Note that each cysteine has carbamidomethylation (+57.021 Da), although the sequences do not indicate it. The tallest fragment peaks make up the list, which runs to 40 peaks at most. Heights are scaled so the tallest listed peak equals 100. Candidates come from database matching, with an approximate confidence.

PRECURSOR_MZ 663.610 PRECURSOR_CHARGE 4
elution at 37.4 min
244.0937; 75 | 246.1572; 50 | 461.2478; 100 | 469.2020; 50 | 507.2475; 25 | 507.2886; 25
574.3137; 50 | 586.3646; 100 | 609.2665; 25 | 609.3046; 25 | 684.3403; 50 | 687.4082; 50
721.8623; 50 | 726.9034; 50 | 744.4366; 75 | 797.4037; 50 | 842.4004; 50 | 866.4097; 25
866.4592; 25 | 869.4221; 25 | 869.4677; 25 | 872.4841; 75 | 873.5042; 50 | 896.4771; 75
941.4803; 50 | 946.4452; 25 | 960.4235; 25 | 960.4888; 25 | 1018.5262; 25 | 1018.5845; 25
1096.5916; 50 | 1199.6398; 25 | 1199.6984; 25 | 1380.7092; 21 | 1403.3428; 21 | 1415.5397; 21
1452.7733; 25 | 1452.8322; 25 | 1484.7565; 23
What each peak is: 246.1572 -> y2 | 461.2478 -> y4 | 687.4082 -> y6 | 744.4366 -> y7 | 872.4841 -> y8 | 1199.6398 -> y11 | 721.8623 -> y13(2+) | 684.3403 -> b6 | 797.4037 -> b7 | 896.4771 -> b8 | 1096.5916 -> b10 | 1452.7733 -> b13 | 869.4677 -> y16-18(2+)
First choice: VSRDPEIVSILQDPVMQGILSQAR
Confidence: 90%
Formula: C114H195N33O37S
Explained intensity: 43%
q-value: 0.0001

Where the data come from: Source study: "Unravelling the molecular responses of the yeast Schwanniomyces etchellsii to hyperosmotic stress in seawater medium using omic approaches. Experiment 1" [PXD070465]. Enzymatic digestion was performed using trypsin. Note that the instrument was TripleTOF 6600+.